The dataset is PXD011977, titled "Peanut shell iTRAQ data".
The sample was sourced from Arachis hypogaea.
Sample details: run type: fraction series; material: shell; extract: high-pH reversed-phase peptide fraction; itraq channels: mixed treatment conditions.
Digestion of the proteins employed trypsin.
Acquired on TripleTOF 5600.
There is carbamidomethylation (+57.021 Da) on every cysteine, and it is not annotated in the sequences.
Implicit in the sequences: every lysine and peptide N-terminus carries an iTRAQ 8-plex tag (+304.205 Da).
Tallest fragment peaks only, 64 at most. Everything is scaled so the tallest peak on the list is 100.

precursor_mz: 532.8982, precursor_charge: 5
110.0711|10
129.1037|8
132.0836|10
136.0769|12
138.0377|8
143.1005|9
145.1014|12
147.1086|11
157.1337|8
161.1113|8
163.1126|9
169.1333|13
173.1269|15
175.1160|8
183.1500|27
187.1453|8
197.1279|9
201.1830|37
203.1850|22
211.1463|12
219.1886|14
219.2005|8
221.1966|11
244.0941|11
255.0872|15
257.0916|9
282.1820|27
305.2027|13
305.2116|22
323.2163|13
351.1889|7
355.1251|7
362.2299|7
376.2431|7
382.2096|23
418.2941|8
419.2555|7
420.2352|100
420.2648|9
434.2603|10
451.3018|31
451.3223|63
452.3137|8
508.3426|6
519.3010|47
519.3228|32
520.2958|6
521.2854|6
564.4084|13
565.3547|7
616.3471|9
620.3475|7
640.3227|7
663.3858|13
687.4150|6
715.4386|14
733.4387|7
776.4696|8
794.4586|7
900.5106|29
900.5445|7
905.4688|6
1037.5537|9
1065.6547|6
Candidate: DVPVGQPIAITVEDQDDIK
Conf.: 0.90
Calculated mass: 2659.4530 Da; Precursor mass error: +0.6 ppm; Species: Arachis hypogaea; Measured neutral mass: 2659.455 Da; Residues whose order the peaks leave open: P3-V4, G5-Q6, P7-E13, D14-Q15
Explained peaks:
  282.1820 internal PIA
  382.2096 internal PVGQ
  420.2352 b1
  451.3223 y1
  519.3010 b2
  564.4084 y2
  715.4386 b4
  794.4586 y4
  900.5106 b6
  1037.5537 y6